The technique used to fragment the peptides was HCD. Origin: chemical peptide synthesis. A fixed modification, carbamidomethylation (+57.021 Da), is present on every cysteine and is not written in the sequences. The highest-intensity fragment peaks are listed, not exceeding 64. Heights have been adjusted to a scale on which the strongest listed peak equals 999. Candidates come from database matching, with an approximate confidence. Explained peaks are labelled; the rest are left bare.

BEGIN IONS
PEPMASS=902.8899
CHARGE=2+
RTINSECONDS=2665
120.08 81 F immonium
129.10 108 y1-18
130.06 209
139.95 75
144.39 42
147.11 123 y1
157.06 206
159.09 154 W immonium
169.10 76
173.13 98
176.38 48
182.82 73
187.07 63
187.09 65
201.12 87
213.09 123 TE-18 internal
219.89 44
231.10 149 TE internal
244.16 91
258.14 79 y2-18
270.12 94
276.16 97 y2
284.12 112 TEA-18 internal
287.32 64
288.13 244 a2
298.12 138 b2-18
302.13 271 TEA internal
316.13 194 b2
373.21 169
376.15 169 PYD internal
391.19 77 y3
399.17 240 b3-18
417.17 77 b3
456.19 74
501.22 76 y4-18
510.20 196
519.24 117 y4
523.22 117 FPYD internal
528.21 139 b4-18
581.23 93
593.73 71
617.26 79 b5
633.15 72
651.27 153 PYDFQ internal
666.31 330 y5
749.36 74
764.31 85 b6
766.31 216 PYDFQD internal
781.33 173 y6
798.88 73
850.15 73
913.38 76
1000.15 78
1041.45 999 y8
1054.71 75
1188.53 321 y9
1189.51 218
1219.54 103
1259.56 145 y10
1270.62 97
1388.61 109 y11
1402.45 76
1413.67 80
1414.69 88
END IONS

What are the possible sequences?
  EWTEAFPYDFQDEK (0.99)

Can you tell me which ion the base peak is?
The annotation at m/z 1041.45 is y8, which stands for the last 8 residues (PYDFQDEK), charge 1+.